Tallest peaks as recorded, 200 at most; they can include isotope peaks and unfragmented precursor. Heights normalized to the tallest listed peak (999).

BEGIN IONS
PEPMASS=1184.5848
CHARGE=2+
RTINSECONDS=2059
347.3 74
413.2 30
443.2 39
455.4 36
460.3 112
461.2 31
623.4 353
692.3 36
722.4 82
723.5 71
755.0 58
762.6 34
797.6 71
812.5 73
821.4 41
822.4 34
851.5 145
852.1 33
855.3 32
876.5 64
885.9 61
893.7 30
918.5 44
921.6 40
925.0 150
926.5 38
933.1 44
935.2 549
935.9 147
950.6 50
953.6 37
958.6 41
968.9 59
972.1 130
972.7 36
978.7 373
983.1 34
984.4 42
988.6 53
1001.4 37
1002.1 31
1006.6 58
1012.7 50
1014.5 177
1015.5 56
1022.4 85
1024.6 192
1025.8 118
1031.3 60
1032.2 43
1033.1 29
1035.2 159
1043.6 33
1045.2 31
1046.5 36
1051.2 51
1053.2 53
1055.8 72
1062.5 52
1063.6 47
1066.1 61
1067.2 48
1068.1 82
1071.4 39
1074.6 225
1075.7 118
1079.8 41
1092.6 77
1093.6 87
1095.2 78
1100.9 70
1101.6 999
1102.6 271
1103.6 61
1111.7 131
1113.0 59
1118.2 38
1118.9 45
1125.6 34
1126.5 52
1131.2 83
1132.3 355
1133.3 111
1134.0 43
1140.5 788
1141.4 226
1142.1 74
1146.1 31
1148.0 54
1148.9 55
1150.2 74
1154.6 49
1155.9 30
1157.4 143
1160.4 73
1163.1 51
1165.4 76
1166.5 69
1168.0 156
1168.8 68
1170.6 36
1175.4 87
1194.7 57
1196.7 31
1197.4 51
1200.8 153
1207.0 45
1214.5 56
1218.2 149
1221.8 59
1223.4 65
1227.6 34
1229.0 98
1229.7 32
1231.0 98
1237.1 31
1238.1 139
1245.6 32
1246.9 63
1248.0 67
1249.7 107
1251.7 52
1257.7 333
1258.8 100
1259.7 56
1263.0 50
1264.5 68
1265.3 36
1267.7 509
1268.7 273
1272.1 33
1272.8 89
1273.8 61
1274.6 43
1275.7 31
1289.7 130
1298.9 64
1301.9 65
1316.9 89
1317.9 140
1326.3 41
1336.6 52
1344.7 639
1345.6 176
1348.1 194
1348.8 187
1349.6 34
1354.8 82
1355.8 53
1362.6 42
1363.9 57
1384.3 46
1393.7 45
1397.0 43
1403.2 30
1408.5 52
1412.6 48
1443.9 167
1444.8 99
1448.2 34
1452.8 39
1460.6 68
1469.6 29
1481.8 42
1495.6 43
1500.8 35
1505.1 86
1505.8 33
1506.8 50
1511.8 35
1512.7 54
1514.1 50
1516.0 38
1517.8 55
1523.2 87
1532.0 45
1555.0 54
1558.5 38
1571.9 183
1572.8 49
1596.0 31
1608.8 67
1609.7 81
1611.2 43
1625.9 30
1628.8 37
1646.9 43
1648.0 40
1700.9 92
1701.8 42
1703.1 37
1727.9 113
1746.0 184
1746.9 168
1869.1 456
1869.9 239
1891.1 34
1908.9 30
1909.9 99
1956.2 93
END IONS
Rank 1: ALDLSPAEQVSGVSYEVYIGDR
Confidence: very high, 99%
Monoisotopic mass: 2367.1594 Da
Precursor mass error: -1.8 ppm
Share of listed intensity explained: 45%
Cleavages seen: 16 of 21
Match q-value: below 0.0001
Source protein: MurNAc-LAA domain-containing protein (B2M23_07270, A0AAC9W2P0)
Taxon: Eubacterium limosum
Measured neutral mass: 2367.155 Da
Residues the ladder does not order: A1-D3, P6-A7, G20-R22
Peak identities: {"1101.6": "y(9)", "1344.7": "y(12)", "935.2": "y(17)++", "1267.7": "b(13)", "1869.1": "y(17)", "978.7": "y(18)++", "623.4": "y(5)", "1257.7": "y(11)", "1268.7": "b(13) isotope", "1102.6": "y(9) isotope", "1869.9": "y(17) isotope", "1024.6": "b(10)", "1746.0": "b(17)", "1571.9": "y(14)", "1014.5": "y(8)", "1345.6": "y(12) isotope", "1746.9": "b(17) isotope", "1443.9": "y(13)", "1035.2": "y(19)++", "1200.8": "y(10)", "851.5": "y(7)", "1111.7": "b(11)", "1727.9": "b(17)-H2O", "460.3": "y(4)", "1249.7": "b(13)-H2O", "1258.8": "y(11) isotope", "1444.8": "y(13) isotope", "1956.2": "y(18)", "1700.9": "y(15)", "1093.6": "b(11)-H2O", "722.4": "y(6)", "1354.8": "b(14)", "347.3": "y(3)", "797.6": "b(8)", "1006.6": "b(10)-H2O", "1015.5": "y(8) isotope", "1517.8": "b(15)", "1355.8": "b(14) isotope", "1572.8": "y(14) isotope", "1646.9": "b(16)", "1701.8": "y(15) isotope", "1648.0": "b(16) isotope", "1628.8": "b(16)-H2O", "1500.8": "b(15)-NH3", "1891.1": "b(18)-H2O", "461.2": "y(4) isotope", "413.2": "b(4)"}

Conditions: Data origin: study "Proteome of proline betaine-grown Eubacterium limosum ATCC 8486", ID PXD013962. Sample organism: Eubacterium limosum. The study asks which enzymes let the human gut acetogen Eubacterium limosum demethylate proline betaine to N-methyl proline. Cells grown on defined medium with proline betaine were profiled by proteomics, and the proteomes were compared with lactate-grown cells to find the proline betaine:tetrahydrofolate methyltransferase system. The sample: strain: ATCC 8486; material: cells; medium: defined medium with 50 mM proline betaine; treatment: growth substrate proline betaine. The peptides come from proteins digested with trypsin. Acquired on Orbitrap Fusion. Fragment tolerance: 0.5 m/z.